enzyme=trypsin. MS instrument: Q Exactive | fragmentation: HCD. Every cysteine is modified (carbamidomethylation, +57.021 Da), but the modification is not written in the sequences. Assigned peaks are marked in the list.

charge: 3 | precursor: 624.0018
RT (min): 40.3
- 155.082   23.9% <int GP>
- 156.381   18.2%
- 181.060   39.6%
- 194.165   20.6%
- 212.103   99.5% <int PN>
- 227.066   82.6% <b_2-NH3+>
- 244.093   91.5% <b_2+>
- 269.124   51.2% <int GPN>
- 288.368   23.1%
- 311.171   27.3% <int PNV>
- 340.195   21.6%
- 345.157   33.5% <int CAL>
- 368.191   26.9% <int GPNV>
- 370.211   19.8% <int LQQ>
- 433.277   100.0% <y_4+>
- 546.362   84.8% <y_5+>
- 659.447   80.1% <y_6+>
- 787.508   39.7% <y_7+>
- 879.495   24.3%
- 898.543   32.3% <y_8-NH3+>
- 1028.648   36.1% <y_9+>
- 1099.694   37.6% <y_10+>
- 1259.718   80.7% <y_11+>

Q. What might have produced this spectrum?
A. DQGPNVCALQQILGTKK
Estimated probability: 99%

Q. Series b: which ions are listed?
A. b2.

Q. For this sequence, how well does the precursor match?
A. The mass error is +3.1 ppm, as the calculated m/z is 623.9999.